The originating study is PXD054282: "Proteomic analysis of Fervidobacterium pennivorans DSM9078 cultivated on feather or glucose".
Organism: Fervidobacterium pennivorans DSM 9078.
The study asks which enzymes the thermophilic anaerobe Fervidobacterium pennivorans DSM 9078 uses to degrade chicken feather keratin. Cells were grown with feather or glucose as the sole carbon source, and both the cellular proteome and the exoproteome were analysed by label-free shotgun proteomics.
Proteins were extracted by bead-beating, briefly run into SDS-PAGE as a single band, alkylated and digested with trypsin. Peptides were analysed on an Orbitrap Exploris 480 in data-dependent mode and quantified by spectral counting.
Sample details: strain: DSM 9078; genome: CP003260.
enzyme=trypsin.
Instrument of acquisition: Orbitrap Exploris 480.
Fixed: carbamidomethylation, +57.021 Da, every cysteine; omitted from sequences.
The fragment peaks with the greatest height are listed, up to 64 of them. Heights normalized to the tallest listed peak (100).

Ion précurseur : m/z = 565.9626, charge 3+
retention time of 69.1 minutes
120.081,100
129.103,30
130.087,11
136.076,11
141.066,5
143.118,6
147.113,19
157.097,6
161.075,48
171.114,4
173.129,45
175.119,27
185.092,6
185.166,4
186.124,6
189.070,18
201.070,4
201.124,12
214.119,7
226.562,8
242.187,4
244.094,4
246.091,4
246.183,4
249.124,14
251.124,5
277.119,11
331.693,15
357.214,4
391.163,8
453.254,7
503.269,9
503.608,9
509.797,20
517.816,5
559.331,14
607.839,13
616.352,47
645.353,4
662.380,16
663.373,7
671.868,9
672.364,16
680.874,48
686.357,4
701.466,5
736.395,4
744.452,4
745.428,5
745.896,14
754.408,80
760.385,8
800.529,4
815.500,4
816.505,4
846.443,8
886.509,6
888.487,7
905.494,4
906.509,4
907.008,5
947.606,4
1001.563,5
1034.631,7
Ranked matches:
1) GMFENVLKDSIMRR: firm, 99%
Monoisotopic mass: 1694.8596 Da; Protein match: Nicotinate-nucleotide--dimethylbenzimidazole phosphoribosyltransferase (cobT, H9UE14); Protein positions: 4-17; Precursor neutral mass: 1694.866 Da
Peaks accounted for: 120.081 is Imm-F, 161.075 is a2, 173.129 is internal SI-CO, 175.119 is y1, 186.124 is internal NV-CO, 189.070 is b2, 201.124 is internal SI, 214.119 is internal NV, 242.187 is internal LK, 244.094 is internal EN, 249.124 is internal FE-CO, 277.119 is internal FE, 331.693 is y5²⁺, 357.214 is internal LKD, 391.163 is internal FEN, 453.254 is y7²⁺, 509.797 is y8²⁺, 559.331 is y9²⁺, 607.839 is y10-NH3²⁺, 616.352 is y10²⁺, 645.353 is y5-NH3, 662.380 is y5, 671.868 is y11-H2O²⁺, 672.364 is y11-NH3²⁺, 680.874 is y11²⁺, 745.896 is y12-NH3²⁺, 754.408 is y12²⁺, 760.385 is y6-NH3, 905.494 is y7, 1001.563 is y8-NH3